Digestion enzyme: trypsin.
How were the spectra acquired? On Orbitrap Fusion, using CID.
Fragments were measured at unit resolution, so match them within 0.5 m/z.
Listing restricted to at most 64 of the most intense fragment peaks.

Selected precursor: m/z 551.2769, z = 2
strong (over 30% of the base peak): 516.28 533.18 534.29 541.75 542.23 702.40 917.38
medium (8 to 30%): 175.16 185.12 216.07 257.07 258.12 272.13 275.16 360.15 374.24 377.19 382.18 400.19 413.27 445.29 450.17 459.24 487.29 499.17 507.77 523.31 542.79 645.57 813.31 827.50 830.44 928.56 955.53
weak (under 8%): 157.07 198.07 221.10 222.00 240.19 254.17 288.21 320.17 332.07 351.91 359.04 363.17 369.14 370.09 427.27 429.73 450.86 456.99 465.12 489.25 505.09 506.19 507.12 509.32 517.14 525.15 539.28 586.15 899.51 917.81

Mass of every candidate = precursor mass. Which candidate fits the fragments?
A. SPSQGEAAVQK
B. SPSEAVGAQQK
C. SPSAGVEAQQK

A. b and y ions with a match: 18 for A, 9 for B and 13 for C.

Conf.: 99%
Peak annotations: [(157.07, "a2"), (185.12, "b2"), (254.17, "b3-H2O"), (257.07, "y2-H2O"), (258.12, "y2-NH3"), (272.13, "b3"), (275.16, "y2"), (374.24, "y3"), (382.18, "b4-H2O"), (400.19, "b4"), (427.27, "y4-H2O"), (445.29, "y4"), (459.24, "y9^2+"), (507.77, "y10^2+"), (516.28, "y5"), (517.14, "y5 isotope"), (542.23, "p-H2O^2+"), (586.15, "b6"), (702.40, "y7"), (827.50, "b9"), (830.44, "y8"), (899.51, "y9-H2O"), (917.38, "y9"), (955.53, "b10")]